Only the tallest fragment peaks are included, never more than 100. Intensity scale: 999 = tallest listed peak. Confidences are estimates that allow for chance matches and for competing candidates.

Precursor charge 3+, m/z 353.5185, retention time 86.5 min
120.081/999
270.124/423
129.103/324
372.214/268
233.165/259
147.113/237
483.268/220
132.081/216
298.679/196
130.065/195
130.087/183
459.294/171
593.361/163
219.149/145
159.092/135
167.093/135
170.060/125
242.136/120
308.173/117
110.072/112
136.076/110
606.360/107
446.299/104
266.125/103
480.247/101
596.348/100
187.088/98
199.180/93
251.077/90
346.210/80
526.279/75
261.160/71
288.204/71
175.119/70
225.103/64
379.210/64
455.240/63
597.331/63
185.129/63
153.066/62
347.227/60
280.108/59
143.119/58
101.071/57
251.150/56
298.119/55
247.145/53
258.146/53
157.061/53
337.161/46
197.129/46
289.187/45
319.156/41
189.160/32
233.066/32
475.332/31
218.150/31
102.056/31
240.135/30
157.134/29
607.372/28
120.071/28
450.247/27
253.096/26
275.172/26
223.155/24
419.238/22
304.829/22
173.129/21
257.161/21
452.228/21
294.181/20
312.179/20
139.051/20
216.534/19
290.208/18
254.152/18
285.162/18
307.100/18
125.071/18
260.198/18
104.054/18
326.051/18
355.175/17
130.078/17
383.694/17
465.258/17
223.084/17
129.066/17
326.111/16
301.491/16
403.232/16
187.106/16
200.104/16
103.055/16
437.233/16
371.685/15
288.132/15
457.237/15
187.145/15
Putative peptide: EWFLH(cam)AAK 60%
Neutral mass: 1057.534 Da
Peaks accounted for: 120.08 imm F, 129.10 y1-H2O, 372.21 y6(2+), 147.11 y1, 483.27 y4, 298.68 y5(2+), 130.09 y1-NH3, 159.09 imm W, 242.14 y4(2+), 110.07 imm H, 596.35 y5, 526.28 FLH(cam)A internal, 379.21 LH(cam)A internal, 455.24 FLH(cam) internal, 298.12 b2-H2O, 337.16 H(cam)AA internal, 289.19 y3, 218.15 y2, 102.06 a1, 450.25 LH(cam)AA internal, 465.26 y7(2+), 288.13 a2

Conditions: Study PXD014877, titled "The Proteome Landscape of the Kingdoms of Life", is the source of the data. Recorded for this sample: organism: Gallus gallus; fraction: high-pH fraction 7. Proteins were digested with trypsin. Setup: Q Exactive, HCD.